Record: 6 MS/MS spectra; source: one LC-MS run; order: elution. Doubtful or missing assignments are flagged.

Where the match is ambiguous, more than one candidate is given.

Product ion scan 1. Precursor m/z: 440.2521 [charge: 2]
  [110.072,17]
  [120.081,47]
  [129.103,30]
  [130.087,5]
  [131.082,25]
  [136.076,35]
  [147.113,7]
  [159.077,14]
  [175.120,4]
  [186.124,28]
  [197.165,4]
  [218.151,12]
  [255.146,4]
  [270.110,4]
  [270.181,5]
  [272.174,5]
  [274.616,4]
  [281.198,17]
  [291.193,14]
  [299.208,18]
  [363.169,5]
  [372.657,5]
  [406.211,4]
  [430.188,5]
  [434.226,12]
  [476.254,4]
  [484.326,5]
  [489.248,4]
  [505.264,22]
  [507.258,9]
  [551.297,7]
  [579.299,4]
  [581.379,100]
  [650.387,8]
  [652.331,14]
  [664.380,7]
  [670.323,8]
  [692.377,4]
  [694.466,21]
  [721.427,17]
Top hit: SAAYQLVK (confidence 0.60)
Matched peaks:
129.103 y1-18
130.087 y1-17
131.082 a2
136.076 imm. Y
147.113 y1
159.077 b2
650.387 y5
721.427 y6

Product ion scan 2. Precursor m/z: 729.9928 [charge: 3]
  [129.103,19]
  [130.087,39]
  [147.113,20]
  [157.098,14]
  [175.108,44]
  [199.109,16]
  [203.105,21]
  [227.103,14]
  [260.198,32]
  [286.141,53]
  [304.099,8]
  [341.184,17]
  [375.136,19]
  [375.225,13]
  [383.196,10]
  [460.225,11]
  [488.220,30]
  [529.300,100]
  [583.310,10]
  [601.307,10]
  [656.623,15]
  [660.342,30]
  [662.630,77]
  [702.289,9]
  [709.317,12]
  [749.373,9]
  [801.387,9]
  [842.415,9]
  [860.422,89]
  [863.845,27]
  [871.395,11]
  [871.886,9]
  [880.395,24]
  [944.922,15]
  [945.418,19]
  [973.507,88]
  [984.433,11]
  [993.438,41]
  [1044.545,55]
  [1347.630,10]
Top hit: TTPEGSIVPDAGFETGTDDLK plus a calcium ion in place of two protons (+37.947 Da), site not determined (confidence 0.40)
Matched peaks:
129.103 y1-18
130.087 y1-17
147.113 y1
175.108 a2
203.105 b2
260.198 y2
375.225 y3
583.310 int(PEGSIV)
662.630 y19^3+
702.289 y13^2+
749.373 y7
871.395 y17-18^2+
871.886 y17-17^2+
880.395 y17^2+
944.922 y18^2+
945.418 y18^2+ isotope
984.433 y19-18^2+
993.438 y19^2+

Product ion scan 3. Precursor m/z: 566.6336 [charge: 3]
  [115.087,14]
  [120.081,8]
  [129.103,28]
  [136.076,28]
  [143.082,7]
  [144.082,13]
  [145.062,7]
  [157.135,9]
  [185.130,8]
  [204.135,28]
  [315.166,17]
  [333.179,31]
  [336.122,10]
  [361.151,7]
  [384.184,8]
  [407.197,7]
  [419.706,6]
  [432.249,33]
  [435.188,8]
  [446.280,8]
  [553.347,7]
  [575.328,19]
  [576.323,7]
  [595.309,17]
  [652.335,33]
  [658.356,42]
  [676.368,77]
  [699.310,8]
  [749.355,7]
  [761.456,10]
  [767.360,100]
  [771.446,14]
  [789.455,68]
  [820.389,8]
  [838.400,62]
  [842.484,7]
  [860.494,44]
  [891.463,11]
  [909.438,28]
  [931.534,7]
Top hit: KGFLETLAAN[+0.9840]GYVEGK (confidence 0.99)
Mass error: +6.9 ppm | Intensity explained: 92% | Bonds covered: 11 of 15 | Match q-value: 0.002 | Order not fixed by the main ion series: K1-L4, G15-K16
Matched peaks:
115.087 int(AA-28)
120.081 imm. F
129.103 y1-18
136.076 imm. Y
143.082 int(AA)
157.135 int(LA-28)
185.130 int(LA)
204.135 y2
315.166 y3-18
333.179 y3
336.122 int(N[+0.9840]GY)
384.184 y7^2+
419.706 y8^2+
432.249 y4
435.188 int(N[+0.9840]GYV)
446.280 b4
575.328 b5
595.309 y5
652.335 y6
658.356 b6-18
676.368 b6
749.355 y7-18
761.456 a7
767.360 y7
771.446 b7-18
789.455 b7
820.389 y8-18
838.400 y8
842.484 b8-18
860.494 b8
909.438 y9
931.534 b9

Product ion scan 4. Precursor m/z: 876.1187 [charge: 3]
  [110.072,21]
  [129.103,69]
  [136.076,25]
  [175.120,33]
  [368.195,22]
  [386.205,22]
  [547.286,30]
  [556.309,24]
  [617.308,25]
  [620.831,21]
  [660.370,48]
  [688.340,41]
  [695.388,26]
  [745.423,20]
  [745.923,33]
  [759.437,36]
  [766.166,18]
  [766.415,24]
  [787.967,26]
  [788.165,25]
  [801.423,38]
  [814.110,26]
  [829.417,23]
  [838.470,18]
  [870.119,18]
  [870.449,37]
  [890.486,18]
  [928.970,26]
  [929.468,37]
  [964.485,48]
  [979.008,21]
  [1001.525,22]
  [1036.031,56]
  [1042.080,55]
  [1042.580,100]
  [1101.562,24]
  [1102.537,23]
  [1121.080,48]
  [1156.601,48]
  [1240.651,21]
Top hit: ADKAGLNVTVN[+0.9840]QLEAHYLAGGNVDR (confidence 0.60) / ADKAGLNVTVNQ[+0.9840]LEAHYLAGGNVDR (confidence 0.25)
Matched peaks, taking the likeliest candidate:
110.072 imm. H
136.076 imm. Y
175.120 y1
368.195 b4-18
386.205 b4
556.309 b6
617.308 y6
688.340 y7
801.423 y8
829.417 y15^2+
870.119 parent-18^3+
870.449 parent-17^3+
929.468 y17^2+
964.485 y9
979.008 y18^2+
1036.031 y19^2+
1101.562 y10
1121.080 y21^2+
1156.601 y22^2+

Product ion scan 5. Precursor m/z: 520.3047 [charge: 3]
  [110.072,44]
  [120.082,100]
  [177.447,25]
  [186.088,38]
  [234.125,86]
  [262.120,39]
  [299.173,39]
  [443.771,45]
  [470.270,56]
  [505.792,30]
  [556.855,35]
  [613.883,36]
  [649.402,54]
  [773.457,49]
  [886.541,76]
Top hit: NFANLLLED[+14.0157]VKIR (confidence 0.20) / NFANLLLE[+14.0157]DVKIR (confidence 0.10) / NFANLLLEDVK[+14.0157]IR (confidence 0.05)
Matched peaks, taking the likeliest candidate:
120.082 imm. F
186.088 int(AN)
234.125 a2
262.120 b2
299.173 int(ANL)
443.771 y7^2+
556.855 y9^2+
613.883 y10^2+
649.402 y11^2+
773.457 y6
886.541 y7

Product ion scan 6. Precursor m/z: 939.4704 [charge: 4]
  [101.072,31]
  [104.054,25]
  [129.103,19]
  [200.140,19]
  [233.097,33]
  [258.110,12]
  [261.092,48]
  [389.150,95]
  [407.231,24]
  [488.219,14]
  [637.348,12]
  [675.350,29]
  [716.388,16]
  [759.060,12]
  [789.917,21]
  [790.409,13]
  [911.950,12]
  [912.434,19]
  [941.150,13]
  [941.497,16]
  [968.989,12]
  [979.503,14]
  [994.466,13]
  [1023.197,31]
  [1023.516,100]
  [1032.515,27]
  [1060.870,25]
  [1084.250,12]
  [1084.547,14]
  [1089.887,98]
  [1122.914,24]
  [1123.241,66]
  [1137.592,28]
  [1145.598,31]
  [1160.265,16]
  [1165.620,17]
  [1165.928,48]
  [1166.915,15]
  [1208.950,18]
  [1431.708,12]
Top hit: MEQVSIMDYDRIPQ[+0.9840]IIAEFAEKLEEVGPNPYK isolated at M+1 (confidence 0.55) / MEQVSIMDYDRIPQIIAEFAEKLEEVGPNPYK isolated at M+2 (confidence 0.30)
Matched peaks, taking the likeliest candidate:
101.072 imm. Q
104.054 imm. M
129.103 y1-18
233.097 a2
261.092 b2
389.150 b3
407.231 y3
488.219 b4
637.348 y11^2+
675.350 y6
1032.515 y9
1145.598 y10

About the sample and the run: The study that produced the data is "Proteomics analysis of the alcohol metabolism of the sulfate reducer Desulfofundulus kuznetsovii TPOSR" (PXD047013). Source species: Desulfofundulus sp. TPOSR. The sample: strain: TPOSR (DSM 110707); genome: GCF_011393055.1; material: cells; treatment: lactate (20 mM) as electron donor; time: mid-exponential phase. Cleavage enzyme: trypsin. The mass spectrometer used was Orbitrap Exploris 480, with HCD as the fragmentation method.